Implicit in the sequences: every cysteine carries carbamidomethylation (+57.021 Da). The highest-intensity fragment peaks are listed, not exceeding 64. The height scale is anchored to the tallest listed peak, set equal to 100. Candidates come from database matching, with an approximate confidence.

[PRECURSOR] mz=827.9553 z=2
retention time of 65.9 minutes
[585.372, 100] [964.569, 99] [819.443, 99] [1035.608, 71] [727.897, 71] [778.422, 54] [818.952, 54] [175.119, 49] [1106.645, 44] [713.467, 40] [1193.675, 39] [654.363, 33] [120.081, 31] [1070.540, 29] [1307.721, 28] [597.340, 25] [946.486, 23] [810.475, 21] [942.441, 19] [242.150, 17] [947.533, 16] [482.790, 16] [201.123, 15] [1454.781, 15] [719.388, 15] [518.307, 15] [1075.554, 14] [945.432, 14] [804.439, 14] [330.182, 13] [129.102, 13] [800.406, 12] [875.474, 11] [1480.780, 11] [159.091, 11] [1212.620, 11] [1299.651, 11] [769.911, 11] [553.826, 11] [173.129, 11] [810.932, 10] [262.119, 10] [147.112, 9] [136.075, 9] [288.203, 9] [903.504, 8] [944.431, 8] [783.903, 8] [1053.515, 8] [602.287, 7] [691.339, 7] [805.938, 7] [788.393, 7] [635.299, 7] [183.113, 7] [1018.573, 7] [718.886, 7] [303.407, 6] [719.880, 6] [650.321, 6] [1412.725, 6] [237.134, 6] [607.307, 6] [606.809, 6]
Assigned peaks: 175.119 = y1 +R; 288.203 = y2 +I; 585.372 = y5 +PSL; 713.467 = y6 +K; 964.569 = y8 +HN; 482.790 = y8++; 1035.608 = y9 +A; 518.307 = y9++; 1106.645 = y10 +A; 553.826 = y10++; 1193.675 = y11 +S; 597.340 = y11++; 1307.721 = y12 +N; 654.363 = y12++; 1454.781 = y13 +F; 727.897 = y13++; 778.422 = y14++ +T; 201.123 = b2 +VT; 691.339 = b7; 942.441 = b9 +HN; 1070.540 = b10 +K; 1480.780 = b14; 810.475 = y7-NH3; 947.533 = y8-NH3; 1018.573 = y9-NH3; 718.886 = y13-H2O++; 719.388 = y13-NH3++; 769.911 = y14-NH3++; 183.113 = b2-H2O; 330.182 = b3-H2O; 602.287 = b6-H2O; 1053.515 = b10-NH3; 173.129 = a2; 818.952 = p-H2O++; 819.443 = p-NH3++; 262.119 = int FN; 120.081 = immonium F
Plausible peptides:
  VTFNSAAHNKPSLIR | 99%
Mods: none
Formula: C73H119N23O21
Calculated monoisotopic mass: 1653.8951 Da
Error: +0.6 ppm
Matched intensity: 81%
Bonds covered: 11 of 14
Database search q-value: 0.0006
Protein match: Cullin-associated NEDD8-dissociated protein 1 (CAND1, Q86VP6)
Taxon: Homo sapiens

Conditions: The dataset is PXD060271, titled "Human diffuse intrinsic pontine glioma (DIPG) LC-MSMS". Sample organism: Homo sapiens. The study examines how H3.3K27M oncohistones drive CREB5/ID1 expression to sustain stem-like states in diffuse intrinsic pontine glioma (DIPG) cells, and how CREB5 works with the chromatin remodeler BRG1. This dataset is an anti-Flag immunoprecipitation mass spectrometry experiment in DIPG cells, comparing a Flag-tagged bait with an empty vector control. Digestion enzyme: trypsin. Spectra were acquired by HCD fragmentation; the instrument was Q Exactive HF.